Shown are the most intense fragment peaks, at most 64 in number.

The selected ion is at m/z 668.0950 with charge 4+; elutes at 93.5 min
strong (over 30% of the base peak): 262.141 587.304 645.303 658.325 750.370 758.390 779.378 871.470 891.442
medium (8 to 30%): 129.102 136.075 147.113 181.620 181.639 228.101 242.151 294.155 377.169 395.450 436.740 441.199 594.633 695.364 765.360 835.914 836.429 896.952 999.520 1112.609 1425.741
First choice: MVREELLQLLEHDNAKYPLDDK
Assignment confidence: 0.99
Modified residues: none
Chemical formula: C117H189N31O38S
Precursor error: -0.8 ppm
Share of listed intensity explained: 75%
Backbone bonds with an ion: 11 of 21
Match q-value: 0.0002
Fragment annotation: 147.113 = y1 | 262.141 = y2 | 377.169 = y3 | 587.304 = y5 | 294.155 = y5(2+) | 750.370 = y6 | 658.325 = y11(2+) | 779.378 = y13(2+) | 835.914 = y14(2+) | 645.303 = b5 | 758.390 = b6 | 871.470 = b7 | 999.520 = b8 | 1112.609 = b9 | 129.102 = y1-18 | 891.442 = y15-17(2+) | 242.151 = int LQ | 441.199 = int PLDD | 136.075 = imm. Y

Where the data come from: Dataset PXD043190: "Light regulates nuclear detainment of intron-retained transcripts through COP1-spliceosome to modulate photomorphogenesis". Taxonomy: Arabidopsis thaliana. Recorded for this sample: genotype: DCS3 overexpression (HA tag); treatment: immunoprecipitation bait DCS3 (HA tag). Proteolysis: trypsin. Acquisition details: instrument Orbitrap Fusion, fragmentation HCD.